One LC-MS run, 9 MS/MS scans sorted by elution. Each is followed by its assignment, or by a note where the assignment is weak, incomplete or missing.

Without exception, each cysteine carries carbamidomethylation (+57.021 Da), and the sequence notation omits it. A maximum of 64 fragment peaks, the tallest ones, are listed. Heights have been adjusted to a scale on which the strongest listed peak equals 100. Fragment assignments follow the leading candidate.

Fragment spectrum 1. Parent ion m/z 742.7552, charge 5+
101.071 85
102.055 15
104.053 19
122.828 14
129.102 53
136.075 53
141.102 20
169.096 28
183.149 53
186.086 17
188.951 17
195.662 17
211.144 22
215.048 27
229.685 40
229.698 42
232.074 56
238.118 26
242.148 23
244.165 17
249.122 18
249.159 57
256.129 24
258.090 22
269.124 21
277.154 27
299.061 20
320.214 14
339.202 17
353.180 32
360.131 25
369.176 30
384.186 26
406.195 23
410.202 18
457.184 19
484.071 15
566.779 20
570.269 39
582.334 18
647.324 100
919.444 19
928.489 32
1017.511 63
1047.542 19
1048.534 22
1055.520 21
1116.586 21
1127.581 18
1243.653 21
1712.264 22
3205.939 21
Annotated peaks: 647.324 [y5+], 1047.542 [y8+ +TWL], 232.074 [b2+ +AC], 360.131 [b3+ +Q], 457.184 [b4+ +P], 570.269 [b5+ +L], 129.102 [y1-H2O+], 928.489 [y7-H2O+], 101.071 [Q immonium], 102.055 [E immonium]
Possible identities:
#1 ACQPLPASQPCSEPVRPAQEAEEKTWLPSCRK at M+2 (confidence 0.50)
#2 ACQPLPASQ(deam)PCSEPVRPAQEAEEKTWLPSCRK at M+1 (confidence 0.05)
#3 ACQPLPASQPCSEPVRPAQ(deam)EAEEKTWLPSCRK at M+1 (confidence 0.05)

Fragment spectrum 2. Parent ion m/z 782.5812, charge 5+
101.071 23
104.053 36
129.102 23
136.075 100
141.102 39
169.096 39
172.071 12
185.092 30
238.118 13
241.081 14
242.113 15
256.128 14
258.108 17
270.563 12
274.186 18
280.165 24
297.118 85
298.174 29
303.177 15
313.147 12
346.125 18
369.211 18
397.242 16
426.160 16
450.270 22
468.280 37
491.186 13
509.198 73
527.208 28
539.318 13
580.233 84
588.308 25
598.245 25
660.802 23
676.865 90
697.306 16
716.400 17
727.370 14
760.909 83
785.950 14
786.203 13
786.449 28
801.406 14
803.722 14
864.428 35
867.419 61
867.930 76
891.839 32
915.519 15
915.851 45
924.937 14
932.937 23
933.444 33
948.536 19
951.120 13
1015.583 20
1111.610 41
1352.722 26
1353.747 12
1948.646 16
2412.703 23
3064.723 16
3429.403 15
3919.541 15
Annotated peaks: 274.186 [y2+ +VR], 588.308 [y5+ +GQE], 716.400 [y6+ +K], 1111.610 [y10+], 1352.722 [y13+ +PGS], 676.865 [y13++], 760.909 [y15++ +PA], 727.370 [b7+], 864.428 [b8+ +H], 867.419 [b16++], 932.937 [b17++ +M], 238.118 [SPA-H2O internal], 242.113 [GSP internal], 256.128 [SPA internal], 313.147 [GSPA internal], 346.125 [TED internal], 101.071 [Q immonium], 104.053 [M immonium], 136.075 [Y immonium], 933.444 [b17++ isotope]
Possible identities:
#1 SRPEAVSHPLNTVTEDMYTN(deam)GSPAPGSPAQVKGQEVR at M+1 (confidence 0.65)
#2 SRPEAVSHPLNTVTEDMYTNGSPAPGSPAQVKGQEVR at M+2 (confidence 0.25)
Protein match: 55 kDa erythrocyte membrane protein (MPP1, Q00013)
Location: 31-67

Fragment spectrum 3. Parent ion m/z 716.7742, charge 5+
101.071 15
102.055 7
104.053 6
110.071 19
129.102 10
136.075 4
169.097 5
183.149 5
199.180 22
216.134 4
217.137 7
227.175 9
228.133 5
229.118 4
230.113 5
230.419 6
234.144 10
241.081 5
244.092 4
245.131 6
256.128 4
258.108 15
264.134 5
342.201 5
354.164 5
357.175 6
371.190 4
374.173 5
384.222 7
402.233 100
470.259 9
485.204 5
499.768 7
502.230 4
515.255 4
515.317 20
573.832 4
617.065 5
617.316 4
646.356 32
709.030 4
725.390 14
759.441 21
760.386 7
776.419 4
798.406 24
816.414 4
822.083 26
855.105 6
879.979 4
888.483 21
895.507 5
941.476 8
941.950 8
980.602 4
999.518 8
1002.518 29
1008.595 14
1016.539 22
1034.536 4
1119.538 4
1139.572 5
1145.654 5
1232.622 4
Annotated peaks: 234.144 [y2+ +SK], 402.233 [y4+ +PA], 515.317 [y5+ +I], 646.356 [y6+ +M], 759.441 [y7+ +I], 888.483 [y8+ +E], 1016.539 [y9+ +Q], 227.175 [b2+ +LL], 342.201 [b3+ +D], 470.259 [b4+ +Q], 879.979 [b16++], 1034.536 [b19++ +HGD], 709.030 [b20+++ +G], 760.386 [b22+++ +PG], 798.406 [b23+++ +N], 1232.622 [b24++ +A], 822.083 [b24+++], 855.105 [b25+++ +V], 129.102 [y1-H2O+], 216.134 [y2-H2O+], 384.222 [y4-H2O+], 499.768 [y9-H2O++], 199.180 [a2+], 169.097 [PA internal], 217.137 [IM-CO internal], 228.133 [VQ internal], 229.118 [LD internal], 230.113 [QE-CO internal], 244.092 [DQ internal], 245.131 [IM internal], 256.128 [PAS internal], 258.108 [QE internal], 357.175 [LDQ internal], 371.190 [QEI internal], 374.173 [EIM internal], 502.230 [QEIM internal], 101.071 [Q immonium], 102.055 [E immonium], 104.053 [M immonium], 110.071 [H immonium]
Possible identities:
#1 LLDQIVEKGRPAPGFHHGDGPGNAVQEIMIPASK at M+1 (confidence 0.95)
Protein match: Far upstream element-binding protein 1 (FUBP1, Q96AE4)
Location: 163-196

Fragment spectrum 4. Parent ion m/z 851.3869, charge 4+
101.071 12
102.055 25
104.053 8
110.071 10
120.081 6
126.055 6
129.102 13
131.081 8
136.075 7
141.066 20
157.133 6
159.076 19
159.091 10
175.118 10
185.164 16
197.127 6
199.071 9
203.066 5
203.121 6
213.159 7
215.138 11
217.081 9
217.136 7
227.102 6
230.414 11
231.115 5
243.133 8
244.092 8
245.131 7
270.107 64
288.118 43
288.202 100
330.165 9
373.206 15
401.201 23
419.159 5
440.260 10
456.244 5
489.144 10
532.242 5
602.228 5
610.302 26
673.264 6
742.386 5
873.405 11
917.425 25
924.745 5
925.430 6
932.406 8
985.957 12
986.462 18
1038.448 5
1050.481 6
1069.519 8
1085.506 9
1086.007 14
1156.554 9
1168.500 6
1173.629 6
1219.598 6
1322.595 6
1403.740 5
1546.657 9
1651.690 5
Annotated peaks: 175.118 [y1+ +R], 288.202 [y2+ +I], 1219.598 [y9+], 610.302 [y9++], 917.425 [y15++], 985.957 [y16++ +H], 1085.506 [y18++ +AQ], 159.076 [b2+ +AS], 288.118 [b3+ +E], 401.201 [b4+ +I], 532.242 [b5+ +M], 932.406 [y7-H2O+], 141.066 [b2-H2O+], 270.107 [b3-H2O+], 131.081 [a2+], 373.206 [a4+], 199.071 [SE-H2O internal], 203.121 [MV-CO internal], 215.138 [EI-CO internal], 217.081 [SE internal], 217.136 [IM-CO internal], 231.115 [MV internal], 243.133 [EI internal], 244.092 [QD internal], 245.131 [IM internal], 330.165 [SEI internal], 489.144 [DDEE internal], 101.071 [Q immonium], 102.055 [E immonium], 104.053 [M immonium], 110.071 [H immonium], 986.462 [y16++ isotope], 1086.007 [y18++ isotope]
Possible identities:
#1 ASEIMVDDEELAQHPATTEDIRVCCQDIR at M+1 (confidence 0.60)
#2 ASEIMVDDEELAQ(deam)HPATTEDIRVCCQDIR (confidence 0.30)
Protein match: pre-rRNA 2'-O-ribose RNA methyltransferase FTSJ3 (FTSJ3, Q8IY81)
Location: 270-298

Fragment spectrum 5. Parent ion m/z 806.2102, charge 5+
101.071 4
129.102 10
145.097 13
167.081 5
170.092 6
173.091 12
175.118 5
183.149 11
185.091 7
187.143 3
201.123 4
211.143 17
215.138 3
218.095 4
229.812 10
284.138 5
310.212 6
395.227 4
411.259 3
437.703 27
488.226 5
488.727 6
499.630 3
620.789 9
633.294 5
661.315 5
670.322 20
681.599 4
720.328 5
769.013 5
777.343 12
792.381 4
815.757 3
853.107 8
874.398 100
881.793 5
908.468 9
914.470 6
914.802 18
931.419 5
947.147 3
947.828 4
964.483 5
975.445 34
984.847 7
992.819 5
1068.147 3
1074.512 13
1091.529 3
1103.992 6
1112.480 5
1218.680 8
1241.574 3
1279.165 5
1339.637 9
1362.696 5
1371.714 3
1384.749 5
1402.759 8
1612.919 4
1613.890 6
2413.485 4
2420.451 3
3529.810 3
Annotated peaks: 175.118 [y1+ +R], 633.294 [y5+], 720.328 [y6+ +S], 777.343 [y7+ +G], 874.398 [y8+ +P], 437.703 [y8++], 975.445 [y9+ +T], 488.226 [y9++], 1074.512 [y10+ +V], 1112.480 [b9+], 620.789 [b10++ +K], 1339.637 [b11+ +V], 670.322 [b11++], 1279.165 [b21++], 853.107 [b21+++], 914.470 [b23+++ +PS], 661.315 [b11-H2O++], 1362.696 [b23-NH3++], 167.081 [PS-H2O internal], 183.149 [PL-CO internal], 185.091 [PS internal], 201.123 [LS internal], 211.143 [PL internal], 284.138 [PW internal], 310.212 [PLV internal], 395.227 [LPSP internal], 411.259 [PLVT internal], 101.071 [Q immonium], 488.727 [y9++ isotope], 914.802 [b23+++ isotope]
Possible identities:
#1 RLSHDNMEEKVPWVCPRPLVLPSPLVTPGSNSQER at M+2 (confidence 0.90)
Protein match: Serine/threonine-protein phosphatase 1 regulatory subunit 10 (PPP1R10, Q96QC0)
Location: 449-483

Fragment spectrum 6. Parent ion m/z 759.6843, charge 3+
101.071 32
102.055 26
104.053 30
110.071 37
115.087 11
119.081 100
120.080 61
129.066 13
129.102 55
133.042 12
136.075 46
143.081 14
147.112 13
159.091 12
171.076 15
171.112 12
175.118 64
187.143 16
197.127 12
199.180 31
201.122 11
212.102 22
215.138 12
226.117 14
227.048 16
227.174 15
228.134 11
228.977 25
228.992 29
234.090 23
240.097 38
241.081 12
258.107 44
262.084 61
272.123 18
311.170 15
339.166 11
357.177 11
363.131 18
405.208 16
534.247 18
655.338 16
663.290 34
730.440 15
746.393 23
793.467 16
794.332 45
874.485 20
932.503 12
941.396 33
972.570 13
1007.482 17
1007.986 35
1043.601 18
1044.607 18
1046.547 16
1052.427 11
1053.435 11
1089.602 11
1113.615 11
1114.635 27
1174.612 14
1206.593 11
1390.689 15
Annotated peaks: 175.118 [y1+ +R], 405.208 [y3+ +TE], 534.247 [y4+ +E], 663.290 [y5+ +E], 794.332 [y6+ +M], 941.396 [y7+ +F], 1007.482 [y17++], 262.084 [b2+ +TC], 363.131 [b3+ +T], 1206.593 [b11+], 1052.427 [y8-NH3+], 234.090 [a2+], 240.097 [GAE-H2O internal], 258.107 [GAE internal], 101.071 [Q immonium], 102.055 [E immonium], 104.053 [M immonium], 120.080 [F immonium], 133.042 [C(cam) immonium], 1007.986 [y17++ isotope], 1053.435 [y8-NH3+ isotope]
Possible identities:
#1 TCTFILRGGAEQFMEETER at M+2 (confidence 0.98)
Protein match: T-complex protein 1 subunit eta (CCT7, Q99832)
Location: 369-387

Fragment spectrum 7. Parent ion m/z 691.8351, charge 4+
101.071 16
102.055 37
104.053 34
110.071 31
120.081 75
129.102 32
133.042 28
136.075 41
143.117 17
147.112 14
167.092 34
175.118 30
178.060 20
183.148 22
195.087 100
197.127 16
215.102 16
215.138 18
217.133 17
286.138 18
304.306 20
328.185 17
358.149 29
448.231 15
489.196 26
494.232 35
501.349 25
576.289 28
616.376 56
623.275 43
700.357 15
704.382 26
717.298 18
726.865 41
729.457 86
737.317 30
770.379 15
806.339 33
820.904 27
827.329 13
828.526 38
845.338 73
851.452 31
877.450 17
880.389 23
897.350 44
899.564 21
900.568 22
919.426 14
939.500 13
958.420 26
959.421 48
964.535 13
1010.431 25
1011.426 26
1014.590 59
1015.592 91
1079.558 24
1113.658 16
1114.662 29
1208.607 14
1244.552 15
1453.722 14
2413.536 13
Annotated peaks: 175.118 [y1+ +R], 448.231 [y3+ +CL], 576.289 [y4+ +Q], 704.382 [y5+ +K], 851.452 [y6+ +F], 964.535 [y7+ +I], 1079.558 [y8+ +D], 1208.607 [y9+ +E], 726.865 [y11++ +PF], 770.379 [y12++ +S], 820.904 [y13++ +T], 877.450 [y14++ +L], 494.232 [b4+], 623.275 [b5+ +E], 737.317 [b6+ +N], 897.350 [b7+ +C], 1010.431 [b8+ +L], 286.138 [TSP internal], 489.196 [PFED internal], 101.071 [Q immonium], 102.055 [E immonium], 110.071 [H immonium], 120.081 [F immonium], 133.042 [C(cam) immonium], 1011.426 [b8+ isotope]
Possible identities:
#1 HEQVENCLLTSPFEDIFKQCLR at M+1 (confidence 0.99)
Protein match: DNA polymerase alpha subunit B (POLA2, Q14181)
Location: 386-407

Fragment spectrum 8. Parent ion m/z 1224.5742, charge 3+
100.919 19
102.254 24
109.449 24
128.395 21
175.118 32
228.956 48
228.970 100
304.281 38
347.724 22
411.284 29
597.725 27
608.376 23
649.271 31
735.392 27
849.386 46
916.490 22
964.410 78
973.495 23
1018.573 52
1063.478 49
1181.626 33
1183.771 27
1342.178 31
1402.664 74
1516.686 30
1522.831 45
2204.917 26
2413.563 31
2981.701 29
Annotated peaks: 175.118 [y1+ +R], 649.271 [y5+], 849.386 [y7+ +SI], 964.410 [y8+ +D], 1063.478 [y9+ +V], 1402.664 [y12+ +PEL], 735.392 [b6+], 1018.573 [b9+ +VAL], 1181.626 [b10+ +Y]
Possible identities:
#1 LAHREQVALYVDLDDVAEDDPELVDSICENAR at M+2 (confidence 0.90)
Protein match: DNA replication licensing factor MCM7 (MCM7, P33993)
Location: 40-71

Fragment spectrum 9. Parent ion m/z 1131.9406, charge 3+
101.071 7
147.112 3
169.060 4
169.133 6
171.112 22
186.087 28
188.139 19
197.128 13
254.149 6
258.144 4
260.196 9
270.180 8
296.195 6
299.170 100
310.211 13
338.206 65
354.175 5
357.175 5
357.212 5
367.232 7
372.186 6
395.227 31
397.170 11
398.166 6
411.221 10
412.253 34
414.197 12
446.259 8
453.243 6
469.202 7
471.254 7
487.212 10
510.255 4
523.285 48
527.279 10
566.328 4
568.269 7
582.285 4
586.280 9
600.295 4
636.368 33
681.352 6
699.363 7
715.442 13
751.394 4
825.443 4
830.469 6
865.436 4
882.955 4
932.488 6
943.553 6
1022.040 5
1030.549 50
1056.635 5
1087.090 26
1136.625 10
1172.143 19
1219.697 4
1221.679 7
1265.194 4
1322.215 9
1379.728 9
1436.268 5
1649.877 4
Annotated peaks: 1056.635 [y9+], 357.175 [b4+], 414.197 [b5+ +G], 568.269 [b7+ +PG], 101.071 [Q immonium]
Possible identities:
#1 GVAEGPGAELSLCYQKALLSHRPREVTVSLR (confidence 0.30)
#2 QLLLQLNQQRTKGFLCDVIIM(ox)VENSIFR at M+1 (confidence 0.05)

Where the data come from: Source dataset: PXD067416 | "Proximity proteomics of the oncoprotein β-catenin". Material from Homo sapiens was analysed. Digestion: trypsin. Acquired on LTQ Orbitrap Velos with HCD.